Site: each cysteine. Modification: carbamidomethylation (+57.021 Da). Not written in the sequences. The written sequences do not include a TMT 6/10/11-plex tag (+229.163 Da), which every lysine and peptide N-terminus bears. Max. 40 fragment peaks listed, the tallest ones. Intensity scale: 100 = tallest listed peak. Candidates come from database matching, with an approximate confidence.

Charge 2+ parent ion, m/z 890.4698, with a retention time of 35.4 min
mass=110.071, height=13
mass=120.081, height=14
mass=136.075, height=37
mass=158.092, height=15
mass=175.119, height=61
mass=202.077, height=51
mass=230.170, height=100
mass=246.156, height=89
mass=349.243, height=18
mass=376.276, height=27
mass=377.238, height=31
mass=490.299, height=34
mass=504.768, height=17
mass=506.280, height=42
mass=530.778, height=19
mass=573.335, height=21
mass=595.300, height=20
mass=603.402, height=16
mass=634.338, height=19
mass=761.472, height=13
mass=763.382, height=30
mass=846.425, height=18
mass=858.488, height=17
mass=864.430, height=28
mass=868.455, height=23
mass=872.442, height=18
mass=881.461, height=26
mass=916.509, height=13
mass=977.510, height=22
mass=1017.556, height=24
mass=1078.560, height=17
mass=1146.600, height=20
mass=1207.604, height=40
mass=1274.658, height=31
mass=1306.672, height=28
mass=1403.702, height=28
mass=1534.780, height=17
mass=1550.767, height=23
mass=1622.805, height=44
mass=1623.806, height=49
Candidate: FEQETLTQ(deam)VVEAR (confidence 99%)
Monoisotopic mass: 1778.9253 Da | Intensity explained: 64% | Bond coverage: 11 of 12 | Measured neutral mass: 1778.925 Da
Peak assignments: 120.081 immonium F, 158.092 y1-NH3, 175.119 y1, 230.170 whole tag, 246.156 y2, 349.243 a1, 377.238 b1, 506.280 b2, 573.335 y5, 634.338 b3, 763.382 b4, 846.425 b5-H2O, 864.430 b5, 881.461 parent-H2O^2+, 916.509 y8, 977.510 b6, 1017.556 y9, 1078.560 b7, 1146.600 y10, 1207.604 b8, 1274.658 y11, 1306.672 b9, 1403.702 y12, 1534.780 b11

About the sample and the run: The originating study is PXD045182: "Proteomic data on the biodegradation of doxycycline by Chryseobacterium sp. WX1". Sample species: Chryseobacterium sp. P567. Sample details: strain: WX1; material: cells; time: 24 h; medium: doxycycline degradation medium. Digest: trypsin. Setup: Orbitrap Exploris 480, HCD.